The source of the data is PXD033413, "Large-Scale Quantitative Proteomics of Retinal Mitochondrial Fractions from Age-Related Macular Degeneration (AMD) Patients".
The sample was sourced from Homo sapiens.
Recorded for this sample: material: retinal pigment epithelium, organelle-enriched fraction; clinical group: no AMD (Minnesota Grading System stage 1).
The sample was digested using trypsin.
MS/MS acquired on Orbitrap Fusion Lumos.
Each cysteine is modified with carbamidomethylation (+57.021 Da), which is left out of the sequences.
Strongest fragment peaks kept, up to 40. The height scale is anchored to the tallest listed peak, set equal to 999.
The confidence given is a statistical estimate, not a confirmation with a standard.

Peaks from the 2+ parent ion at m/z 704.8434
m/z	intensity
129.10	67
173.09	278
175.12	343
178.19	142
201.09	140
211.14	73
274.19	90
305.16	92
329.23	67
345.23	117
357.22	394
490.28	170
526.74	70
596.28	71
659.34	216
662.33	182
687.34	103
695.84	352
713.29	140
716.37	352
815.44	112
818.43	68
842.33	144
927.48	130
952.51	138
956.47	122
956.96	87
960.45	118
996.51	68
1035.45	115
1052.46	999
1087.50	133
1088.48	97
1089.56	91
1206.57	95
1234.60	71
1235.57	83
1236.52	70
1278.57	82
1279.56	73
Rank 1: LSRPLECACFR
Confidence in the match: very strong, 99%
Could also be: none in contention
Modified residues: only the fixed ones
Precursor error: -2.0 ppm
Intensity explained: 49%
Bonds covered: 6 of 10
Source protein: Ras-related GTP-binding protein A (RRAGA, Q7L523)
Protein's organism: Homo sapiens
Precursor neutral mass: 1407.672 Da
Interpreted peaks: y1 +R (175.12) | y5 (713.29) | y6 +E (842.33) | y8 +PL (1052.46) | y8 2+ (526.74) | b3 +LSR (357.22) | b8 (927.48) | b9 +C (1087.50) | y2-NH3 (305.16) | y9-NH3 2+ (596.28) | y10-NH3 (1278.57) | a3 (329.23) | parent-H2O 2+ (695.84) | internal-PL (211.14)